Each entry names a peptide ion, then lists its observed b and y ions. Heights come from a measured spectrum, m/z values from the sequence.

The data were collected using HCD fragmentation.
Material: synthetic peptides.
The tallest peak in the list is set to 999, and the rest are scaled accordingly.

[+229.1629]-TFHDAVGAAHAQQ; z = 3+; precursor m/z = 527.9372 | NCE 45
147.076/70 y1
275.135/20 y2
308.176/310 b3++
331.218/290 b1
365.690/999 b4++
391.201/10 y8++
401.208/340 b5++
450.742/50 b6++
478.286/699 b2
479.253/180 b7++
483.231/40 y4
514.772/50 b8++
550.290/20 b9++
554.268/10 y5
615.345/40 b3
682.327/10 y7
730.372/80 b4
801.409/30 b5
900.478/20 b6
957.499/30 b7
1028.536/20 b8
1099.573/10 b9

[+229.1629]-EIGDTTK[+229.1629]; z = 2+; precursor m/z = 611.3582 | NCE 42
359.213/999 b1
376.276/569 y1
472.297/270 b2
477.323/250 y2
529.318/90 b3
578.371/659 y3
644.345/659 b4
693.398/100 y4
745.393/120 b5
750.419/340 y5
846.441/130 b6
863.504/300 y6

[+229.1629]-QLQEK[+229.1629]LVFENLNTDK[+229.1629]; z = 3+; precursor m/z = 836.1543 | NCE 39
120.081/40 imm F
358.229/559 b1
376.276/999 y1
471.313/210 b2
491.303/220 y2
543.340/539 b5++
592.350/230 y3
599.371/240 b3
599.882/619 b6++
649.416/529 b7++
706.393/290 y4
722.950/180 b8++
728.414/200 b4
787.471/240 b9++
819.477/110 y5
844.493/260 b10++
890.024/40 y11++
901.035/40 b11++
933.520/110 y6
954.546/20 y12++
958.056/40 b12++
1018.575/20 y13++
1062.563/80 y7
1066.094/30 b14++
1075.117/40 y14++
1085.672/50 b5
1198.756/40 b6
1209.631/100 y8
1297.824/30 b7
1308.700/30 y9
1421.784/10 y10

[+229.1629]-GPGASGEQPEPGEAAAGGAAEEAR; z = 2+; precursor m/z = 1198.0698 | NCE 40
175.119/240 y1
246.156/360 y2
287.192/350 b1
375.199/170 y3
384.244/40 b2
441.266/210 b3
504.241/50 y4
512.303/320 b4
575.278/80 y5
599.335/190 b5
646.315/60 y6
656.357/170 b6
703.337/90 y7
760.358/180 y8
785.399/569 b7
831.396/140 y9
902.433/140 y10
913.458/689 b8
973.470/380 y11
1010.510/50 b9
1054.978/20 y23++
1102.512/60 y12
1139.553/410 b10
1159.534/80 y13
1256.587/999 y14
1293.627/20 b12
1385.629/60 y15
1422.670/80 b13
1482.682/539 y16
1493.707/40 b14
1564.744/20 b15
1610.740/50 y17
1635.781/20 b16
1739.783/30 y18
1796.805/80 y19
1883.837/70 y20
1954.874/10 y21

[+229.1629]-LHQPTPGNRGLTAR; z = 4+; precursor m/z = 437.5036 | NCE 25
175.119/20 y1
240.660/60 b2++
304.690/410 b3++
314.514/60 y9+++
343.254/70 b1
347.204/10 y3
353.216/20 b4++
380.548/100 y11+++
403.740/90 b5++
422.741/30 y8++
423.234/20 y12+++
471.267/699 y9++
480.313/420 b2
517.309/20 y5
521.791/100 y10++
570.318/999 y11++
608.372/150 b3
634.347/30 y12++

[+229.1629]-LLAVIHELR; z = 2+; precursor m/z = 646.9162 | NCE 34
175.119/420 y1
288.203/999 y2
343.254/599 b1
417.246/50 y3
438.797/200 b6++
456.338/300 b2
475.793/20 y8++
503.318/500 b7++
527.375/290 b3
554.305/120 y4
559.860/190 b8++
626.444/410 b4
667.389/130 y5
739.528/470 b5
766.457/130 y6
837.494/300 y7
876.587/150 b6
950.578/430 y8
1005.629/310 b7
1118.714/100 b8

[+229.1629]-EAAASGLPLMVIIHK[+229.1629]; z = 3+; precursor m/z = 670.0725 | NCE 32
257.171/310 y2++
313.713/180 y3++
359.213/30 b1
370.255/140 y4++
376.276/460 y1
419.789/80 y5++
430.250/30 b2
485.309/70 y6++
501.287/40 b3
513.335/999 y2
572.324/70 b4
590.378/200 y8++
626.419/649 y3
659.356/40 b5
716.378/390 b6
739.503/430 y4
816.971/30 b14++
829.462/959 b7
838.571/200 y5
969.612/100 y6
1039.599/180 b9
1082.696/30 y7
1170.639/100 b10
1179.749/60 y8
1269.707/80 b11
1382.792/40 b12
1495.876/20 b13

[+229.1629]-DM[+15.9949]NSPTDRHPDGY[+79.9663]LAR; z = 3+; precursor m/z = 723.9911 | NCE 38
175.119/889 y1
246.156/100 y2
345.197/350 b1
359.240/40 y3
436.189/80 y7++
492.233/30 b2
504.719/100 y8++
581.772/230 b8++
582.769/819 y9++
602.270/20 y4
606.275/50 b3
640.283/60 y10++
650.301/160 b9++
659.291/999 y5
693.307/120 b4
739.333/150 y12++
756.341/180 b11++
774.318/140 y6
782.849/80 y13++
839.870/100 y14++
871.371/649 y7
891.408/50 b6
906.367/60 b13++
913.388/30 y15++
962.909/40 b14++
998.427/30 b15++
1006.435/110 b7
1008.430/210 y8

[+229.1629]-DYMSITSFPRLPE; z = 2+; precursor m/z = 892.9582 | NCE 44
148.060/30 y1
245.113/509 y2
345.197/999 b1
358.197/50 y3
508.260/410 b2
514.298/30 y4
611.351/120 y5
639.301/330 b3
726.333/480 b4
758.420/30 y6
839.417/140 b5
845.452/40 y7
940.465/90 b6
946.499/30 y8
1027.497/60 b7
1146.615/40 y10
1277.656/20 y11
1440.719/50 y12

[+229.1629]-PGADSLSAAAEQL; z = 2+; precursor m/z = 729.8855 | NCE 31
132.102/74 y1
260.160/426 y2
389.203/55 y3
455.282/37 b3
460.240/37 y4
531.277/37 y5
570.308/314 b4
657.341/222 b5
770.425/407 b6
857.457/370 b7
928.494/647 b8
999.531/999 b9
1070.568/629 b10
1199.611/592 b11